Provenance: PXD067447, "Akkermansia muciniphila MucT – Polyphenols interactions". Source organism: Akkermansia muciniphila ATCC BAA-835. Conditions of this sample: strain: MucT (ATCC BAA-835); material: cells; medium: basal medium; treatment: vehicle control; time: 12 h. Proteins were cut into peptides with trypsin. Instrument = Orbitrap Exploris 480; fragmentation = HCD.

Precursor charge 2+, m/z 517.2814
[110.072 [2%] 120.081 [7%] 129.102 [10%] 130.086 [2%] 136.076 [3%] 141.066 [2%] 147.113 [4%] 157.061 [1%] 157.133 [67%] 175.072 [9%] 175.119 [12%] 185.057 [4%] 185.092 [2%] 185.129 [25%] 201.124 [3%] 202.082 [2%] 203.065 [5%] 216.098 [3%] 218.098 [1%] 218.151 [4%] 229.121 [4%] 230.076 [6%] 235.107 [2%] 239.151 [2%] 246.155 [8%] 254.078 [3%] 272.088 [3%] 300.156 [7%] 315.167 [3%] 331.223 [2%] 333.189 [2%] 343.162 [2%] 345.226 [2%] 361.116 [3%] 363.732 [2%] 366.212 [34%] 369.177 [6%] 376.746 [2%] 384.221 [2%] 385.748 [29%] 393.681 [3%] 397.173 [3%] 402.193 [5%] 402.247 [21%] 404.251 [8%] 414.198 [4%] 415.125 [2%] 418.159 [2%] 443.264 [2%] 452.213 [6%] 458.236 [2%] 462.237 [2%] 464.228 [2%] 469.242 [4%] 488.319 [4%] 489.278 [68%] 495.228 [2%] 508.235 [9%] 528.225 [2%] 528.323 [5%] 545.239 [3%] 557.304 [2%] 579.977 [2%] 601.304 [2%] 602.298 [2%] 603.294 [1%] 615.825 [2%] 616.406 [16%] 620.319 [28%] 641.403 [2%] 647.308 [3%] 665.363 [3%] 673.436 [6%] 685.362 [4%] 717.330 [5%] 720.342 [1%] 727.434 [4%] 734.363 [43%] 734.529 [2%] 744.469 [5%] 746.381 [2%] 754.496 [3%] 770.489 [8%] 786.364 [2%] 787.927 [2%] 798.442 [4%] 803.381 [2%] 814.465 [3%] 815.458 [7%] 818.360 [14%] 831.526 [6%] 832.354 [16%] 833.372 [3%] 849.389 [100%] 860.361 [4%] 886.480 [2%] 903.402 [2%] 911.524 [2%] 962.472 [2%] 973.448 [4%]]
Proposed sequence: DSSQVLGTVK (fairly high, 90%)
Mods: none | Molecular formula: C43H76N12O17 | Intensity explained: 10% | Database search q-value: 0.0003 | Protein match: exo-alpha-sialidase (Amuc_1835, B2UN42) | Location: 243-252 | Protein's organism: Akkermansia muciniphila | Measured neutral mass: 1032.548 Da | Order not shown by the fragments: D1-S2, V5-L6, G7-V9
Marked peaks: 129.102 is y1-18; 130.086 is y1-17; 147.113 is y1; 175.072 is a2; 185.057 is b2-18; 203.065 is b2; 272.088 is b3-18; 363.732 is y7-18^2+; 404.251 is y4; 418.159 is b4; 616.406 is y6; 727.434 is y7-17; 744.469 is y7; 814.465 is y8-17
Another precursor seems to contribute: ALDNMSGVAR (2+, m/z 517.26): 175.119 is y1; 185.129 is b2; 246.155 is y2; 300.156 is b3; 345.226 is y3; 402.247 is y4; 414.198 is b4; 489.278 is y5; 545.239 is b5; 620.319 is y6; 734.363 is y7; 849.389 is y8; 962.472 is y9